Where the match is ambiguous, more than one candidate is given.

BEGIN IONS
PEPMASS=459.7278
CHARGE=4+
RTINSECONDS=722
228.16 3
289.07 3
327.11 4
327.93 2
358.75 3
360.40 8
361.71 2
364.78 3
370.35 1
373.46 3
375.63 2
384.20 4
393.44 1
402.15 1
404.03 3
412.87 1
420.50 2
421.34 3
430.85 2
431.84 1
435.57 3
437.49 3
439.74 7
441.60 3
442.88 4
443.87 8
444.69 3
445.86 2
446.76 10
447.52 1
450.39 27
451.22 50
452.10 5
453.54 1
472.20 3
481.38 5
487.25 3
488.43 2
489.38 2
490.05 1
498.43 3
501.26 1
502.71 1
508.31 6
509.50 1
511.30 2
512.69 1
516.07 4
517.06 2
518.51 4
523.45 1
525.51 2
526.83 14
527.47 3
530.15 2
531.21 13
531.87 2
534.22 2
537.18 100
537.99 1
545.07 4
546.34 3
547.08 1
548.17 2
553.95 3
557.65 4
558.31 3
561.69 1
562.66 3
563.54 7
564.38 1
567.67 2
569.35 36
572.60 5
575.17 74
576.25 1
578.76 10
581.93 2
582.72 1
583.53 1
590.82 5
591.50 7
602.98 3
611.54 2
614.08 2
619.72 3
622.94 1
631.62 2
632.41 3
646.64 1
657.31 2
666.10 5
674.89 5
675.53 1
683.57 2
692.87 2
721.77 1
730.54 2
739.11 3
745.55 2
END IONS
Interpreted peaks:
mz,ion
360.40,y3
575.17,y5
632.41,y6
228.16,b2
450.39,b12+++
537.18,y14+++ or b9-H2O++
576.25,y5 isotope
Peptide: LNSH(+57.02)M(+15.99)NALHLGSQANR - doubtful / LNSHM(+15.99)NALH(+57.02)LGSQANR - doubtful / (+57.02)-LNSHM(+15.99)NALHLGSQANR - doubtful
These differ only in where the modification sits.
Precursor neutral mass: 1834.882 Da

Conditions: The sample comes from Homo sapiens. Experimental condition: strain: HEK293T; material: Flag-immunopurified G6PD from cells; genotype: G6PD site-specific acetyl-lysine K408; extract: in-gel trypsin digest of G6PD band. Proteolysis was carried out with trypsin. Mass spectrometer LTQ Orbitrap, fragmentation CID. Expect fragment mass errors of up to 0.5 m/z.